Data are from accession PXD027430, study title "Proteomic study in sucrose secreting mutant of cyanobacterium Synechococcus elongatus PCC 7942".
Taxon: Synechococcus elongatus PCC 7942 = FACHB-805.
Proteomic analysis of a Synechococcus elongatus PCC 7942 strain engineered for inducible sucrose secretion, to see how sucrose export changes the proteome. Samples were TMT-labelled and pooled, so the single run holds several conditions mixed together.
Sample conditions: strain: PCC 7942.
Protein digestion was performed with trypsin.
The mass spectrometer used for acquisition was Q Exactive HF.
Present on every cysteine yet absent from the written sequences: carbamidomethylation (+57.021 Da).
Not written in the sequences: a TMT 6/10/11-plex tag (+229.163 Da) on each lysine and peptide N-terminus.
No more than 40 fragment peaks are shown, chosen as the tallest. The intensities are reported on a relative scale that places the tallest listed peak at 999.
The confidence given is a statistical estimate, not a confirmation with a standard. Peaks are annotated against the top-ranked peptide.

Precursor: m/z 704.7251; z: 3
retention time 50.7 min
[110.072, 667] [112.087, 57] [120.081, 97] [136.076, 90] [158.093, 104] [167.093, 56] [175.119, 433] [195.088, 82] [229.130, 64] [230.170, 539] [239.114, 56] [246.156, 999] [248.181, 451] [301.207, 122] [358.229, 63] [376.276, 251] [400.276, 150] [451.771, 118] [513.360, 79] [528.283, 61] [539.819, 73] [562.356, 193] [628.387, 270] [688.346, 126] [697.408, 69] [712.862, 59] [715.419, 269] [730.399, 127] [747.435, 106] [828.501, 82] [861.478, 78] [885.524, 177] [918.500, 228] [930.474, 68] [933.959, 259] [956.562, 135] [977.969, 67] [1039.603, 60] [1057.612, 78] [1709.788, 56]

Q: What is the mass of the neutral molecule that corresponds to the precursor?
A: Multiplying (m/z − 1.00728) by 3 gives a neutral mass of 2111.153 Da.

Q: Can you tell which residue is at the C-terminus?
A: Lysine (K).

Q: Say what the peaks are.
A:
mz,ion
376.276,y1
562.356,y2
747.435,y4
861.478,y5
918.500,y6
528.283,y7++
301.207,b1
400.276,b2
513.360,b3
628.387,b4
715.419,b5
828.501,b6
885.524,b7
956.562,b8
1057.612,b9
697.408,b5-H2O
1039.603,b9-H2O
167.093,internal HG-CO
195.088,internal HG
239.114,internal TH
110.072,imm. H
230.170,cleaved tag

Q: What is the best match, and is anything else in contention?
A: AVLDSIGATHGNGQWK, probability 99%

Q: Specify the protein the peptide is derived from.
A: Isocitrate dehydrogenase [NADP] (Synpcc7942_1719, Q31MH0), residues 312 to 327; number of other genes with the same peptide: 1.

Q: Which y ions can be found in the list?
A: y1, y2, y4, y5, y6 and y7.